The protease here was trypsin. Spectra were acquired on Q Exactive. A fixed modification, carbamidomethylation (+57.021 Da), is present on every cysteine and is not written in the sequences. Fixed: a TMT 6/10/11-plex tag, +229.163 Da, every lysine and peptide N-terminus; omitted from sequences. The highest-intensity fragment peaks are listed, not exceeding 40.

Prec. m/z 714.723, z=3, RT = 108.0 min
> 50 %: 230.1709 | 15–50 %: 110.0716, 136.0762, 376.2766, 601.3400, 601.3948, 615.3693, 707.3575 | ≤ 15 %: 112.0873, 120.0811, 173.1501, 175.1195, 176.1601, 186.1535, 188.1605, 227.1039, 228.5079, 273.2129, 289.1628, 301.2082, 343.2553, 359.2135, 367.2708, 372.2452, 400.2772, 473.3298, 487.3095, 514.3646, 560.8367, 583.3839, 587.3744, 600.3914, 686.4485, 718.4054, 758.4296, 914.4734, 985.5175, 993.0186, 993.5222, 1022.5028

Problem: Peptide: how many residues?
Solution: Number of residues: 13.

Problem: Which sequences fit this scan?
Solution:
- AAYGDISDEEEKK (confident, 99%)

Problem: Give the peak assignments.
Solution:
mz,ion
136.0762,immonium Y
230.1709,tag ion
273.2129,a1
301.2082,b1
367.2708,y2²⁺
372.2452,b2
376.2766,y1
487.3095,y4-H2O²⁺
560.8367,y5²⁺
707.3575,b5
718.4054,y8²⁺
1022.5028,b8

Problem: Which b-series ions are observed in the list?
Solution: b1, b2, b5 and b8.

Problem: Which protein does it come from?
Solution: ISWI chromatin-remodeling complex ATPase ISW1 (ISW1, P38144), residues 840 to 852.